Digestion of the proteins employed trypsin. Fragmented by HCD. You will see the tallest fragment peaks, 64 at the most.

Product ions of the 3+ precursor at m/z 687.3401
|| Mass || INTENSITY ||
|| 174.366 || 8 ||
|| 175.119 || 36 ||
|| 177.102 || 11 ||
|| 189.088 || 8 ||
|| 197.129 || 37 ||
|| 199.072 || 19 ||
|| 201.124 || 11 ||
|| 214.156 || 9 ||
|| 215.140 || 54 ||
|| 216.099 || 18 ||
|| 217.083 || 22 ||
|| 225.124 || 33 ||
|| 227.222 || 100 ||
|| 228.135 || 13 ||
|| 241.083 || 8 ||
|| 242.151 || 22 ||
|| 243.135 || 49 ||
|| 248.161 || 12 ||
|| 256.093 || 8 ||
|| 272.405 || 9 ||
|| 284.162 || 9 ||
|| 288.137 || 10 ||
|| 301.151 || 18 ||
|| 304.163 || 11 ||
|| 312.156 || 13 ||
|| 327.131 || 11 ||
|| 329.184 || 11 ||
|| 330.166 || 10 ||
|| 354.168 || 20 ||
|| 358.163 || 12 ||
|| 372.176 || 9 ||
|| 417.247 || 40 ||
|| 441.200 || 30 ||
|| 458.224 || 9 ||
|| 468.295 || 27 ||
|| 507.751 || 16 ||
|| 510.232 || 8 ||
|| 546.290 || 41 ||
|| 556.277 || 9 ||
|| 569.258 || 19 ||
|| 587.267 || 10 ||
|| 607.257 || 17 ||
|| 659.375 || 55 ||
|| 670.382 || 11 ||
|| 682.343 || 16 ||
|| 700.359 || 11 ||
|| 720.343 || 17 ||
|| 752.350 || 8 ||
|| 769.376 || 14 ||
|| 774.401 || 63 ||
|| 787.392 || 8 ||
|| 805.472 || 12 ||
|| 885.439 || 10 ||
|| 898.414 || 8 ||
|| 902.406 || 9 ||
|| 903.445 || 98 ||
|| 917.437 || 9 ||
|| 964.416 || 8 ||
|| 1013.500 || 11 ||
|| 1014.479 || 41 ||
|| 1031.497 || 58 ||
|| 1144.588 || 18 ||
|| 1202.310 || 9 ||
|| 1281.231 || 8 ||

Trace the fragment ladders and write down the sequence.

Precursor (3+) at m/z 687.3401: neutral mass 2058.998 Da.

From a start of water plus a proton (19.018), the y ions read from the C-terminal end:
y1 175.119: +156.101 = R
y2 304.163: +129.044 = E
y3 417.247: +113.084 = L/I
y4 546.290: +129.043 = E
y5 659.375: +113.085 = L/I
y6 774.401: +115.026 = D
y7 903.445: +129.044 = E
y8 1031.497: +128.052 = Q
y9 1144.588: +113.091 = L/I
The whole peptide (MH+) lies 915.42 above the last y ion, matching a gap of unknown composition

b ladder as read from the N-terminus, with a proton (1.007) as the base:
b2 243.135: +242.128 = possibly E + L/I, or K + N
b3 372.176: +129.041 = E
b5 587.267: +215.091 = possibly N + T, or Q + S
b6 700.359: +113.092 = L/I
b7 787.392: +87.033 = S

Across the two ladders, b 787.392 to the complement of y 1144.588: 129.03 = E

These steps get as far as <gap 242.128>E<gap 215.091>LSELQEDLELER, leaving the gaps open. L = Leu or Ile.

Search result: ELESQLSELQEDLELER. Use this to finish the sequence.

Gap 242.128 -> EL (242.127)
Gap 215.091 -> SQ (215.091)
Total: 2058.996 Da calculated, 2058.998 Da from the precursor.

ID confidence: confident, 99%
Identified fragments: 903.45 y7+, 774.40 y6+, 1031.50 y8+, 659.38 y5+, 215.14 a2+, 243.14 b2+, 546.29 y4+, 1014.48 y8-NH3+, 417.25 y3+, 175.12 y1+, 225.12 b2-H2O+, 441.20 b4-H2O+, 217.08 int. ES, 242.15 int. QL, 354.17 b3-H2O+, 199.07 int. ES-H2O, 569.26 b5-H2O+, 216.10 int. SQ, 1144.59 y9+, 682.34 b6-H2O+, 769.38 b7-H2O+, 312.16 int. LES-H2O, 358.16 int. EDL, 700.36 b6+, 329.18 int. SQL, 201.12 int. LS, 304.16 y2+, 1013.50 y8-H2O+, 587.27 b5+, 330.17 int. LES, 885.44 y7-H2O+, 214.16 int. QL-CO, 372.18 b3+, 458.22 int. LESQ, 787.39 b7+, 898.41 b8-H2O+, 189.09 int. ES-CO